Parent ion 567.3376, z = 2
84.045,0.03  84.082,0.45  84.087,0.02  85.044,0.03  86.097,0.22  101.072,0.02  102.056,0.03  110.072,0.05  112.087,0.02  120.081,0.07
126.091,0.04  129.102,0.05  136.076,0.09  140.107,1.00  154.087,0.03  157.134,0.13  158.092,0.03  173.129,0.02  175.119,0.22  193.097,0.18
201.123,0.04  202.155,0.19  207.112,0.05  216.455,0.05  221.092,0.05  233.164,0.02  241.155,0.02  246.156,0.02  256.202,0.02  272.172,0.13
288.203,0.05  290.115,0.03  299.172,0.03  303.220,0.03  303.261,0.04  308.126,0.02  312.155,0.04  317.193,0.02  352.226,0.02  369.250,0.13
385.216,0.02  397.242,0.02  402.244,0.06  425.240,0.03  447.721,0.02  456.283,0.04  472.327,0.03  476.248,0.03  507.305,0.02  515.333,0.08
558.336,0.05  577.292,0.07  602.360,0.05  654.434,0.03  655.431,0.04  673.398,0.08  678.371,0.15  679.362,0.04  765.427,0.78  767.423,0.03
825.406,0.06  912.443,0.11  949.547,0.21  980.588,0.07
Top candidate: K[Propionyl]K[Propionyl]SYLNIR (probable, 85%) / another sequence or form (unlikely, 15%)
Modifications: propionylation on K1 and propionylation on K2
Molecular formula: C52H88N14O14
Calculated mass: 1132.6604 Da
Backbone bonds with an ion: 7 of 7
Protein match: Exosome complex component RRP43 (EXOSC8, Q96B26)
Position in protein: 183-190
Species: Homo sapiens
Measured neutral mass: 1132.661 Da
Residues whose order the peaks leave open: none
Peak identities:
m/z 86.097: Imm-L/I
m/z 112.087: Imm-R-NH3
m/z 136.076: Imm-Y
m/z 157.134: a1
m/z 158.092: y1-NH3
m/z 175.119: y1
m/z 288.203: y2
m/z 352.226: b2-NH3
m/z 369.250: b2
m/z 385.216: y3-NH3
m/z 402.244: y3
m/z 456.283: b3
m/z 515.333: y4
m/z 558.336: p-H2O++
m/z 765.427: y6
m/z 949.547: y7

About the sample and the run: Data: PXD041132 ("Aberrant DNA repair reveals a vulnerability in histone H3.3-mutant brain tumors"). This sample is of Homo sapiens origin. Sample conditions: strain: U2OS; material: cells (histone gel bands from total extract). Digest: trypsin. Run on Q Exactive HF, fragmented with HCD.